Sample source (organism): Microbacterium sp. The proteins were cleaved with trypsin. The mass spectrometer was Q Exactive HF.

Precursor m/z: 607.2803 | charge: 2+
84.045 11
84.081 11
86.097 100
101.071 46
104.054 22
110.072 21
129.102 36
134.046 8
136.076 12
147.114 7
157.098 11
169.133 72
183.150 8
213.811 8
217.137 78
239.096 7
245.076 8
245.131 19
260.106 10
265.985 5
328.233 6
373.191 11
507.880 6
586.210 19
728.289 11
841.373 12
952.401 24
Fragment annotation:
y1 +D: 134.046
y5: 586.210
y7 +AA: 728.289
y8 +L: 841.373
b2 +IM: 245.131
b3 +Q: 373.191
y2-H2O: 245.076
y9-NH3: 952.401
a2: 217.137
internal-MQ: 260.106
E-H2O immonium: 84.045
L/I immonium: 86.097
Q immonium: 101.071
M immonium: 104.054
H immonium: 110.072
Proposed sequence: IMQLAAHGEED (99%)
Modifications: none | Intensity explained: 68% | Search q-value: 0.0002 | Source protein: Sugar ABC transporter ATP-binding protein (NMQ05_16050, A0ACD4B5C2) | Residues: 490-500